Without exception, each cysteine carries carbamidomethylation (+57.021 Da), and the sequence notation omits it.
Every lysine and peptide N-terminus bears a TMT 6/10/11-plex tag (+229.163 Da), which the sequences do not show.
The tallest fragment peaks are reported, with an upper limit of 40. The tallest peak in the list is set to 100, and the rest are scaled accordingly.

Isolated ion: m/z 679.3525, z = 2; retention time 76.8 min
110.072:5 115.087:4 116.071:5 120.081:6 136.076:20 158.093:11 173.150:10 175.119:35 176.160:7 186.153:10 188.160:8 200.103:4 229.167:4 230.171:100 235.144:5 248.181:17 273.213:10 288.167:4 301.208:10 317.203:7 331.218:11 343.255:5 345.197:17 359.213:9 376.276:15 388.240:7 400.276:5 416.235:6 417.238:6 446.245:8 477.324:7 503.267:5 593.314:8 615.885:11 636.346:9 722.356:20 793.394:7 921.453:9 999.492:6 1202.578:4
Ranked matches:
  ESFEAQYVR (0.99)
Modifications: only the fixed ones; Formula: C58[13C]4H93N14[15N]O19; Calculated monoisotopic mass: 1356.6877 Da; Intensity explained: 56%; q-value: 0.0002; Species: Emiliania huxleyi; Residues whose order the peaks leave open: Y7-V8
Fragment assignments: 120.081 = immonium F, 136.076 = immonium Y, 158.093 = y1-NH3+, 175.119 = y1+, 230.171 = intact tag, 331.218 = a1+, 359.213 = b1+, 446.245 = b2+, 593.314 = b3+, 636.346 = y5+, 722.356 = b4+, 793.394 = b5+, 921.453 = b6+, 999.492 = y8+

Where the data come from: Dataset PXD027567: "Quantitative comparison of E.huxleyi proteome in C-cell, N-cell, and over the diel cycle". Species sampled: Emiliania huxleyi. The digestion used trypsin. Data were collected with HCD fragmentation on Q Exactive HF.